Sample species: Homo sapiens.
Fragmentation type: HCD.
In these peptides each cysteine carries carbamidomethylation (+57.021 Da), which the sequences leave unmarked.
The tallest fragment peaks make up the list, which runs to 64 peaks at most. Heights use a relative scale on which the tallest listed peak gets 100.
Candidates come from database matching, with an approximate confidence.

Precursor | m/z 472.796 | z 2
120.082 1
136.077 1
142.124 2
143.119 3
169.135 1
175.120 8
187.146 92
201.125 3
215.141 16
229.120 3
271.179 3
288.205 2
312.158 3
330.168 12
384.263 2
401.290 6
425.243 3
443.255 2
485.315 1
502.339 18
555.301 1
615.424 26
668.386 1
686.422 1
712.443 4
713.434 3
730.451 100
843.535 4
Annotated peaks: 175.120 -> y1 +R; 288.205 -> y2 +I; 401.290 -> y3 +L; 502.339 -> y4 +T; 615.424 -> y5 +L; 730.451 -> y6 +D; 843.535 -> y7 +L; 215.141 -> b2 +TL; 330.168 -> b3 +D; 443.255 -> b4 +L; 271.179 -> y2-17; 384.263 -> y3-17; 485.315 -> y4-17; 712.443 -> y6-18; 312.158 -> b3-18; 425.243 -> b4-18; 187.146 -> a2; 201.125 -> internal LD-28; 229.120 -> internal LD
Peptide: TLDLTLIR [confident, 99%]
Modifications: none; Intensity explained: 95%; Backbone bonds with an ion: 7 of 7; Protein: Transcription intermediary factor 1-beta (TRIM28, Q13263); Residues: 737-744; Organism: Homo sapiens; Measured neutral mass: 943.577 Da